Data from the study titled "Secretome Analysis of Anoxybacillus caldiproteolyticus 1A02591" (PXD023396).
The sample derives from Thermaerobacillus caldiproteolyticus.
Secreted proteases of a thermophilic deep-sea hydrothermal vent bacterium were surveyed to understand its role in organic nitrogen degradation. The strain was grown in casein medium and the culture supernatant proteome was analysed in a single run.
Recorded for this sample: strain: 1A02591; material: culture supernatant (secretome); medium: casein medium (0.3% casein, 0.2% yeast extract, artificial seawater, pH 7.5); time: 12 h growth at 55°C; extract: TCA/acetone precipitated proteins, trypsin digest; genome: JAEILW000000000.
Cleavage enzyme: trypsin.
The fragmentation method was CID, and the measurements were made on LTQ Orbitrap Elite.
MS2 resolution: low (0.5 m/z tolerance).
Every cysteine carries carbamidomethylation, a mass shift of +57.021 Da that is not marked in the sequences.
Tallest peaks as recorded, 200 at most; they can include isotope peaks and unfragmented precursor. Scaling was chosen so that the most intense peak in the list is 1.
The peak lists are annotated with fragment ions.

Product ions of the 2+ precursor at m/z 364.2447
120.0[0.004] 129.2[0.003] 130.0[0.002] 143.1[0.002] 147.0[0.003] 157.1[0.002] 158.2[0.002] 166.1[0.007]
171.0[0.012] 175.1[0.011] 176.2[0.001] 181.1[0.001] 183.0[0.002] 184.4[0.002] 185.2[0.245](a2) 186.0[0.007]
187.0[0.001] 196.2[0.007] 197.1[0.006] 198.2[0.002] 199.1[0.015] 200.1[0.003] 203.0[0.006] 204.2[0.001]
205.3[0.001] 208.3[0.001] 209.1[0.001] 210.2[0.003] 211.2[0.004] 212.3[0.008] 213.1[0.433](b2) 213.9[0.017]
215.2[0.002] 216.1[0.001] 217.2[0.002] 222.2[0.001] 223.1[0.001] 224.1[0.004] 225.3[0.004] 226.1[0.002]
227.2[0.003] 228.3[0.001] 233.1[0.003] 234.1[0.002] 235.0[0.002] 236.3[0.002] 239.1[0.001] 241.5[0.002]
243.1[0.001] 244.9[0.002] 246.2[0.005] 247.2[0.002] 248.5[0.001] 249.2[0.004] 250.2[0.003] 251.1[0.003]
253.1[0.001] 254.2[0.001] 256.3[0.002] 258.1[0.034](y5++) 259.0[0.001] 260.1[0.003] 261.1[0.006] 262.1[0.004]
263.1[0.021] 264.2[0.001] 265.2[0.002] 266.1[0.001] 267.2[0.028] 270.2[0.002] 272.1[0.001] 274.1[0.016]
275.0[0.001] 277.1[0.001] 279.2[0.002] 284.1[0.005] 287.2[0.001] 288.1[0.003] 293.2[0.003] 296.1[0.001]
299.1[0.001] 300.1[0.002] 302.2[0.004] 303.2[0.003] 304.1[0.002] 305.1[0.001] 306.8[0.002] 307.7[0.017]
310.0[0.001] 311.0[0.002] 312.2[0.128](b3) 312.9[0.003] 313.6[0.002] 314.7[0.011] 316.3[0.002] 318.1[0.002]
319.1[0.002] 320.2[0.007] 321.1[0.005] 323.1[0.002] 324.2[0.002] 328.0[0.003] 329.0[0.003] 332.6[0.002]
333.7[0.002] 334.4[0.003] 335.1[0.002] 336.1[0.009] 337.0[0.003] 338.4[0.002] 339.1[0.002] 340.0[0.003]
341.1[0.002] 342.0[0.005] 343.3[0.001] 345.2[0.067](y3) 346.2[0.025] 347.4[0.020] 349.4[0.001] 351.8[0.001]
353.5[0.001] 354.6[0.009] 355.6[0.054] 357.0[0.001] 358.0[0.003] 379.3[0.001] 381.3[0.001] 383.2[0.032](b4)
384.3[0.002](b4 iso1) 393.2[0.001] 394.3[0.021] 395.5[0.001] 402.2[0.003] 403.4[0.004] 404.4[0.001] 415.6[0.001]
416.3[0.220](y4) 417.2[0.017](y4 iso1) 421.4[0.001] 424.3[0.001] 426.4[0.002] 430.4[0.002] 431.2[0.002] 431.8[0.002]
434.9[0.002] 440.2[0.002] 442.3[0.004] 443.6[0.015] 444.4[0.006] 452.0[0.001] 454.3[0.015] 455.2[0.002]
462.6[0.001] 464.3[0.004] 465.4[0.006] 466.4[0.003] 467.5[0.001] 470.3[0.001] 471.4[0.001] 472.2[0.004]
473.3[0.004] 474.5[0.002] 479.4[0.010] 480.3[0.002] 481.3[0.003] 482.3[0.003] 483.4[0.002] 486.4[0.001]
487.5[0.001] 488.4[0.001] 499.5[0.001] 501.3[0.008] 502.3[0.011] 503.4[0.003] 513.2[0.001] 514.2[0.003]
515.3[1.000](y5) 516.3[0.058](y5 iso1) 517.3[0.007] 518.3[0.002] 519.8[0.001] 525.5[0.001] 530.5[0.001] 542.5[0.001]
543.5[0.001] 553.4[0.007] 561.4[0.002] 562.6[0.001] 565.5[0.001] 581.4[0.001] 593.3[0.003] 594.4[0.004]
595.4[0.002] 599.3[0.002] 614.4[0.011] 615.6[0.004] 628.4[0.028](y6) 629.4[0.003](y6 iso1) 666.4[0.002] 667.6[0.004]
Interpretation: VLVAAVR [0.99]
Precursor mass error: -0.5 ppm | Share of listed intensity explained: 75% | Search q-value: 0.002 | Neutral mass: 726.475 Da | Termini: one end was not made by the enzyme | Residues whose order the peaks leave open: A5-R7